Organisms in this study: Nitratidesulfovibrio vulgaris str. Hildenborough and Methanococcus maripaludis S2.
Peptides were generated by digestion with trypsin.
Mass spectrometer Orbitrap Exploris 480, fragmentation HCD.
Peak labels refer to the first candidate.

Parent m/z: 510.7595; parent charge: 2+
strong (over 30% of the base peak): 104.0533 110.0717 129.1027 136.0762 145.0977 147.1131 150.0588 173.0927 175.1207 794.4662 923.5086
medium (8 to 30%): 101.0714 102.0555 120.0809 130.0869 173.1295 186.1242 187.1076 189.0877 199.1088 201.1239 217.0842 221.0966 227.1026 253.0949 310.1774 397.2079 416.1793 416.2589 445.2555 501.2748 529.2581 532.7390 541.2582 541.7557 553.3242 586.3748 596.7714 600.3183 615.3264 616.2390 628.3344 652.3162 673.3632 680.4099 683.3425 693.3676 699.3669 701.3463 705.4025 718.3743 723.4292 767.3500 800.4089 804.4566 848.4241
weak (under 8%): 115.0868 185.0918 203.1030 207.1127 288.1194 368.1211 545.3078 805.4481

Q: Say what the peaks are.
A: 150.0588 y1 | 221.0966 y2 | 848.4241 y8 | 173.0927 b2 | 288.1194 b3 | 701.3463 b7 | 800.4089 b8 | 683.3425 b7-H2O | 145.0977 a2 | 416.1793 int. DDGK | 104.0533 Imm-M

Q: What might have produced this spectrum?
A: TADDGKLVAM (confident, 99%)

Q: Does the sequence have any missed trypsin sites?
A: 1 missed, following K6.

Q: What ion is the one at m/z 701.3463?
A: The identity of the m/z 701.3463 peak is b7: the first 7 residues (TADDGKL), charge 1+.